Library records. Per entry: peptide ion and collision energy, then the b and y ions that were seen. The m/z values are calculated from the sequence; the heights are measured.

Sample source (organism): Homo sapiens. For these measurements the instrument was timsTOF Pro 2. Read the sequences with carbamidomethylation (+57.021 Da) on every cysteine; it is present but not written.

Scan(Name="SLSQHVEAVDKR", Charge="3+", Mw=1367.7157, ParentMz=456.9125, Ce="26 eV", peakList={303.214: (49, "y2"), 418.241: (29, "y3"), 477.262: (100, "y8²⁺"), 517.309: (32, "y4"), 541.291: (54, "y9²⁺"), 584.807: (76, "y10²⁺"), 588.346: (13, "y5"), 641.349: (78, "y11²⁺"), 717.389: (59, "y6"), 816.457: (30, "y7")})

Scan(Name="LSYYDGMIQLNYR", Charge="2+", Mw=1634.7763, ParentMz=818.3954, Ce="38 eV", peakList={338.182: (37, "y2"), 364.187: (9, "b3"), 452.225: (42, "y3"), 527.250: (8, "b4"), 565.309: (24, "y4"), 642.277: (9, "b5"), 693.368: (100, "y5"), 699.298: (42, "b6"), 806.452: (69, "y6"), 937.492: (40, "y7"), 943.423: (19, "b8"), 994.514: (54, "y8"), 1109.541: (92, "y9"), 1184.566: (8, "b10"), 1272.604: (58, "y10"), 1298.609: (38, "b11"), 1435.667: (8, "y11"), 1522.699: (9, "y12")})

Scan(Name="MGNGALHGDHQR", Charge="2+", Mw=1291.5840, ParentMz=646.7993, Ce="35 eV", peakList={360.134: (62, "b4"), 431.171: (13, "b5"), 440.236: (44, "y3"), 612.285: (100, "y5"), 681.314: (44, "b7"), 749.344: (14, "y6"), 862.428: (13, "y7")})

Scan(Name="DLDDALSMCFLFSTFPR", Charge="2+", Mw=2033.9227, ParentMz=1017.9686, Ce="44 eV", peakList={272.172: (100, "y2"), 344.145: (36, "b3"), 459.172: (14, "b4"), 530.209: (62, "b5"), 607.320: (69, "y5"), 643.293: (60, "b6"), 754.388: (38, "y6"), 861.366: (57, "b8"), 867.472: (15, "y7"), 1174.571: (17, "y9"), 1305.612: (18, "y10"), 1392.644: (36, "y11"), 1505.728: (42, "y12")})

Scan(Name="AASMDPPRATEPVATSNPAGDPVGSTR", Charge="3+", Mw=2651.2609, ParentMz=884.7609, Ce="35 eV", peakList={363.199: (62, "y3"), 420.220: (43, "y4"), 476.181: (37, "b5"), 478.743: (65, "y10²⁺"), 616.341: (34, "y6"), 697.840: (66, "b14²⁺"), 788.390: (88, "y8"), 826.388: (71, "b8"), 848.902: (31, "b17²⁺"), 859.427: (34, "y9"), 956.480: (87, "y10"), 1070.522: (16, "y11"), 1117.031: (100, "b23²⁺"), 1127.515: (19, "b11"), 1157.555: (91, "y12")})

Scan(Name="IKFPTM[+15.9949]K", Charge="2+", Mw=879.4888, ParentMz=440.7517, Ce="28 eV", peakList={242.186: (59, "b2"), 294.148: (77, "y2"), 389.255: (72, "b3"), 395.196: (46, "y3"), 492.249: (62, "y4"), 639.317: (100, "y5"), 767.412: (15, "y6")})

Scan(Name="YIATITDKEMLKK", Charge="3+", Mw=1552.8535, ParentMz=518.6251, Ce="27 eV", peakList={275.208: (23, "y2"), 388.292: (22, "y3"), 449.239: (16, "b4"), 496.776: (35, "y8²⁺"), 519.332: (21, "y4"), 553.318: (30, "y9²⁺"), 603.842: (27, "y10²⁺"), 639.360: (100, "y11²⁺"), 648.375: (5, "y5"), 695.902: (36, "y12²⁺"), 776.470: (20, "y6"), 891.497: (9, "y7"), 992.544: (11, "y8"), 1105.629: (18, "y9"), 1166.576: (5, "b10"), 1277.713: (5, "y11")})